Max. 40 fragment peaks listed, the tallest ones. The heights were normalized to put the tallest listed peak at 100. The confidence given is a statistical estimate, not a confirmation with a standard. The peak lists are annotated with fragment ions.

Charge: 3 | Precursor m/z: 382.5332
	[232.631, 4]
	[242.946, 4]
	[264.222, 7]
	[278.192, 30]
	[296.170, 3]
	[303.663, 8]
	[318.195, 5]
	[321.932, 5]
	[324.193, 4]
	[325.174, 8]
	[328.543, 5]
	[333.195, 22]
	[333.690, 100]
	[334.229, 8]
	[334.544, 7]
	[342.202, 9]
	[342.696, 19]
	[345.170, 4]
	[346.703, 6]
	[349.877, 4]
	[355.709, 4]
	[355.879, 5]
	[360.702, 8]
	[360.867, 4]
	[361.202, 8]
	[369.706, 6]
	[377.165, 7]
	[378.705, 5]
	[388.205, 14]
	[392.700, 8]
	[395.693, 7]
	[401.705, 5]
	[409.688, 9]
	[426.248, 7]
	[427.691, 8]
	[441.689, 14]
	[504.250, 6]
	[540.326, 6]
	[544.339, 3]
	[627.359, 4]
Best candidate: no reliable match

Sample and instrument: Origin (species): Homo sapiens. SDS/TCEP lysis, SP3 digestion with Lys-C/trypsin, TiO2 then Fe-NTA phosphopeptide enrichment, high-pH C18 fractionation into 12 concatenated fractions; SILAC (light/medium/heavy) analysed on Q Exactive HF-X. Conditions of this sample: strain: Jurkat (CD22BBz CAR clone) co-incubated with NALM6; material: cells; time: 15 min co-incubation; extract: phosphopeptides (TiO2 and Fe-NTA enrichment); fraction: high pH fraction 11. The peptides come from proteins digested with trypsin. The measurements used Q Exactive HF-X as the mass spectrometer and HCD for fragmentation.